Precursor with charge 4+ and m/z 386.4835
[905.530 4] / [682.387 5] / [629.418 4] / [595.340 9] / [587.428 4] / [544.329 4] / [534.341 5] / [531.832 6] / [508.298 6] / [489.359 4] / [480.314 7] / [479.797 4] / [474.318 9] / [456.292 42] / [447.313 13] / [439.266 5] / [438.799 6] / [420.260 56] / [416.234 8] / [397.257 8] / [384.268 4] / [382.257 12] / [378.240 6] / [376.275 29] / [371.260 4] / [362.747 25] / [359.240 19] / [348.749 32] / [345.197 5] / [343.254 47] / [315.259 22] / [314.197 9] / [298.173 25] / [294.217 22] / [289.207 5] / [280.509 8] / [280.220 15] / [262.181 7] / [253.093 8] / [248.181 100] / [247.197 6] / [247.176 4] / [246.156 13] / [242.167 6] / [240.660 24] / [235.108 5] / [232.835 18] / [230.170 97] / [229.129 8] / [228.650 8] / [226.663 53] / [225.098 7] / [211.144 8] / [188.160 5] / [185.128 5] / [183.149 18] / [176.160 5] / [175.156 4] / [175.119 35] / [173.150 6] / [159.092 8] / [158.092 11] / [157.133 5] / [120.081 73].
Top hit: (+229.16)-K(+229.16)HN(+0.98)FTPLAR
Assignment confidence: 99%
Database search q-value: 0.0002 | Protein's organism: Mus musculus | Observed mass: 1541.905 Da | Stretches of unproven order: F4-T5
What each peak is:
[905.530 4] ? / [682.387 5] ? / [629.418 4] ? / [595.340 9] ? / [587.428 4] b1 / [544.329 4] ? / [534.341 5] ? / [531.832 6] ? / [508.298 6] ? / [489.359 4] ? / [480.314 7] ? / [479.797 4] ? / [474.318 9] ? / [456.292 42] y4 / [447.313 13] ? / [439.266 5] y4-NH3 / [438.799 6] ? / [420.260 56] b3^2 / [416.234 8] ? / [397.257 8] ? / [384.268 4] ? / [382.257 12] ? / [378.240 6] ? / [376.275 29] ? / [371.260 4] ? / [362.747 25] b2^2 / [359.240 19] y3 / [348.749 32] ? / [345.197 5] ? / [343.254 47] ? / [315.259 22] ? / [314.197 9] ? / [298.173 25] ? / [294.217 22] b1^2 / [289.207 5] ? / [280.509 8] b3^3 / [280.220 15] ? / [262.181 7] ? / [253.093 8] ? / [248.181 100] ? / [247.197 6] ? / [247.176 4] ? / [246.156 13] y2 / [242.167 6] b2^3 / [240.660 24] ? / [235.108 5] ? / [232.835 18] ? / [230.170 97] tag ion / [229.129 8] y2-NH3 / [228.650 8] y4^2 / [226.663 53] ? / [225.098 7] ? / [211.144 8] ? / [188.160 5] ? / [185.128 5] ? / [183.149 18] ? / [176.160 5] ? / [175.156 4] ? / [175.119 35] y1 / [173.150 6] ? / [159.092 8] ? / [158.092 11] y1-NH3 / [157.133 5] ? / [120.081 73] Imm-F.

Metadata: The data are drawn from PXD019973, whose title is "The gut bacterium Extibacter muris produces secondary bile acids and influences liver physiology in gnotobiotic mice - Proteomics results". Organism(s): Mus musculus. Sample conditions: material: liver. Digest: trypsin. Acquisition was done on Q Exactive HF.